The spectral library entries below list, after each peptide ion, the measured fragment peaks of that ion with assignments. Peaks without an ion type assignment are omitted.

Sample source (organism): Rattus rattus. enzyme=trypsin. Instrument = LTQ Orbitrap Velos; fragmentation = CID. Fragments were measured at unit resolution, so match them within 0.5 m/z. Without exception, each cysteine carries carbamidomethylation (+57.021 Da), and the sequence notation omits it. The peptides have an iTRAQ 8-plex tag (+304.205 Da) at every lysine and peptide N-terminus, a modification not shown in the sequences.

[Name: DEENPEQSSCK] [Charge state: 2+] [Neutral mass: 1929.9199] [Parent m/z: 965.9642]
Peak m/z | INTENSITY | annotation
---: | ---: | ---:
792.4 | 100 | b4
1139.6 | 70 | y7
420.3 | 51 | b1
549.3 | 38 | b2
1146.6 | 32 | b7
1253.6 | 31 | y8
793.5 | 30 | b4+i
1140.6 | 29 | y7+i
678.4 | 28 | b3
1018.5 | 28 | b6
785.5 | 25 | y4
1511.7 | 21 | y10
451.3 | 18 | y1
1254.6 | 16 | y8+i
1512.8 | 15 | y10+i
698.5 | 14 | y3
913.6 | 14 | y5
1382.6 | 12 | y9
1019.5 | 11 | b6+i
1147.6 | 10 | b7+i
775.4 | 8 | b4-NH3
1215.6 | 8 | b8-H2O
764.5 | 8 | a4
1233.6 | 7 | b8
1236.7 | 7 | y8-NH3
1042.6 | 7 | y6
679.5 | 6 | b3+i
650.4 | 6 | a3
Certainty: firm

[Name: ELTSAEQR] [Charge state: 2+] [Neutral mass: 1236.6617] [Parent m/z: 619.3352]
Peak m/z | INTENSITY | annotation
---: | ---: | ---:
804.5 | 100 | y7
935.6 | 88 | b6
303.3 | 83 | y2
434.3 | 77 | b1
691.4 | 55 | y6
805.5 | 32 | y7+i
590.3 | 29 | y5
547.4 | 28 | b2
936.6 | 22 | b6+i
806.5 | 17 | b5
591.4 | 14 | y5+i
286.3 | 14 | y2-NH3
692.4 | 14 | y6+i
648.5 | 13 | b3
630.4 | 13 | b3-H2O
1063.6 | 12 | b7
503.3 | 12 | y4
735.5 | 11 | b4
519.4 | 9 | a2
788.6 | 8 | b5-H2O
435.4 | 7 | b1+i
717.5 | 7 | b4-H2O
907.7 | 7 | a6
1064.7 | 6 | b7+i
807.6 | 6 | b5+i
548.3 | 6 | b2+i
529.4 | 6 | b2-H2O
786.5 | 6 | y7-H2O
285.2 | 6 | y2-H2O
Certainty: firm

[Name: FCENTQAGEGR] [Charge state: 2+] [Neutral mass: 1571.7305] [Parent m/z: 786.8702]
Peak m/z | INTENSITY | annotation
---: | ---: | ---:
1121.5 | 100 | y10
832.5 | 51 | y8
1122.5 | 48 | y10+i
452.4 | 48 | b1
741.3 | 40 | b3
1341.6 | 39 | b9
961.5 | 31 | y9
855.5 | 20 | b4
718.4 | 19 | y7
489.2 | 18 | y5
1084.6 | 18 | b6
1342.6 | 18 | b9+i
1155.6 | 17 | b7
833.4 | 15 | y8+i
424.4 | 14 | a1
232.1 | 13 | y2
612.4 | 13 | b2
1104.5 | 13 | y10-NH3
742.2 | 12 | b3+i
617.4 | 10 | y6
815.5 | 10 | y8-NH3
600.3 | 10 | y6-NH3
418.3 | 9 | y4
956.5 | 9 | b5
962.5 | 8 | y9+i
1156.7 | 8 | b7+i
584.3 | 8 | a2
1085.6 | 8 | b6+i
719.5 | 8 | y7+i
1105.5 | 7 | y10-NH3+i
1398.6 | 7 | b10
938.6 | 6 | b5-H2O
856.4 | 6 | b4+i
943.5 | 6 | y9-H2O
Certainty: firm

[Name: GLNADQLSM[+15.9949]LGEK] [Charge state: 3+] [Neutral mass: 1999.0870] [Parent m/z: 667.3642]
Peak m/z | INTENSITY | annotation
---: | ---: | ---:
637.4 | 100 | y3
616.8 | 38 | b9-H2O^2
1016.5 | 30 | b7
775.5 | 21 | b5
903.6 | 20 | b6
638.4 | 19 | y3+i
451.4 | 19 | y1
750.5 | 17 | y4
580.4 | 14 | y2
552.1 | 12 | b8^2
702.0 | 11 | b11-H2O^2
776.4 | 10 | b5+i
897.5 | 9 | y5
449.4 | 9 | y5^2
508.7 | 9 | b7^2
475.3 | 8 | b2
1017.6 | 7 | b7+i
751.7 | 6 | y4+i
1085.6 | 6 | b8-H2O
619.5 | 6 | y3-H2O
362.2 | 5 | b1
984.6 | 5 | y6
613.5 | 4 | y8^2
Certainty: good

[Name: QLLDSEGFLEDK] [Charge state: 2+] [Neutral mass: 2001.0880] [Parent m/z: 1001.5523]
Peak m/z | INTENSITY | annotation
---: | ---: | ---:
774.6 | 100 | b4
1228.7 | 77 | y8
451.4 | 54 | y1
1551.8 | 53 | b11
433.4 | 49 | b1
1552.8 | 43 | b11+i
1229.7 | 40 | y8+i
1569.8 | 38 | y11
775.6 | 33 | b4+i
659.6 | 29 | b3
546.4 | 29 | b2
1343.7 | 29 | y9
1194.7 | 27 | b8
1570.8 | 23 | y11+i
1012.6 | 22 | y6
1456.8 | 20 | y10
1344.7 | 18 | y9+i
1436.8 | 17 | b10
566.4 | 17 | y2
861.5 | 16 | b5
1195.7 | 15 | b8+i
972.7 | 15 | b6-H2O
1307.7 | 15 | b9
1047.5 | 15 | b7
808.6 | 14 | y4
1437.8 | 14 | b10+i
1308.8 | 14 | b9+i
1457.8 | 14 | y10+i
1013.7 | 13 | y6+i
452.5 | 10 | y1+i
973.7 | 10 | b6-H2O+i
695.6 | 10 | y3
518.4 | 10 | a2
1141.6 | 9 | y7
955.7 | 8 | y5
660.5 | 8 | b3+i
862.6 | 8 | b5+i
Certainty: firm

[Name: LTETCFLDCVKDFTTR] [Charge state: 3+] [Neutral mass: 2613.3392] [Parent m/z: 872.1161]
Peak m/z | INTENSITY | annotation
---: | ---: | ---:
524.3 | 100 | y4
1099.3 | 85 | y15^2
1284.6 | 59 | b8
665.9 | 56 | y8^2
1046.0 | 43 | b12^2
418.3 | 36 | b1
984.2 | 35 | y13^2
1056.6 | 29 | b6
1071.6 | 27 | y6
1285.7 | 25 | b8+i
1048.7 | 24 | y14^2
639.4 | 22 | y5
525.3 | 18 | y4+i
1330.8 | 17 | y8
1072.8 | 16 | y6+i
1170.8 | 16 | y7
648.4 | 16 | b3
1119.5 | 12 | b13^2
1445.8 | 12 | y9
506.3 | 11 | y4-H2O
1038.6 | 11 | b6-H2O
1331.7 | 10 | y8+i
Certainty: firm